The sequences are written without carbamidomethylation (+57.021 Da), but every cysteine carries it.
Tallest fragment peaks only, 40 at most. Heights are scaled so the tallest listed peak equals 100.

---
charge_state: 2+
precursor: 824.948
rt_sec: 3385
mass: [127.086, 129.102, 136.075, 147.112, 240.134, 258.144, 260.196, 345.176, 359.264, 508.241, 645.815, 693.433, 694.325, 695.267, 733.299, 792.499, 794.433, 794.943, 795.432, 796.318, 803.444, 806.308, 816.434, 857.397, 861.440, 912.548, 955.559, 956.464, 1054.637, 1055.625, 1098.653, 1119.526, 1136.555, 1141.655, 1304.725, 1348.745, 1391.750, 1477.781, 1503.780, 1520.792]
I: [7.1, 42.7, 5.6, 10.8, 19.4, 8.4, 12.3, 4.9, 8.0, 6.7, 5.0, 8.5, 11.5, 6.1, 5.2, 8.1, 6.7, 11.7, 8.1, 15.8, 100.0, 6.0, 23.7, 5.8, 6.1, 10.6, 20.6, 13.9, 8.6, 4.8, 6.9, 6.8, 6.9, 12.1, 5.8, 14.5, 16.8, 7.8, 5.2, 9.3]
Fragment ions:
y1-H2O+ 129.102
imm(Y) 136.075
y1+ 147.112
b2-H2O+ 240.134
b2+ 258.144
y2+ 260.196
b3+ 345.176
y3+ 359.264
b4+ 508.241
b10++ 645.815
y5+ 693.433
y6+ 792.499
precursor-NH3++ 816.434
b7+ 857.397
y7+ 955.559
b8+ 956.464
y8+ 1054.637
b9+ 1119.526
y9+ 1141.655
y10+ 1304.725
y11+ 1391.750
y12-NH3+ 1503.780
y12+ 1520.792
Candidates: {"KESYSVYVYK(+43.01)VLK": 0.90}
Mods: carbamylation on K10 | Theoretical neutral mass: 1647.8872 Da | Matched intensity: 53% | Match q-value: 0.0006 | Stretches of unproven order: none

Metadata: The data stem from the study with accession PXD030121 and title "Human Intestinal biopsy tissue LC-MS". The sample analysed here came from Homo sapiens. Conditions of this sample: material: colon biopsy tissue; clinical group: severe ulcerative colitis; treatment: none (no infliximab history). Protein digestion was performed with trypsin. Fragment spectra were generated by HCD and measured on Orbitrap Exploris 480.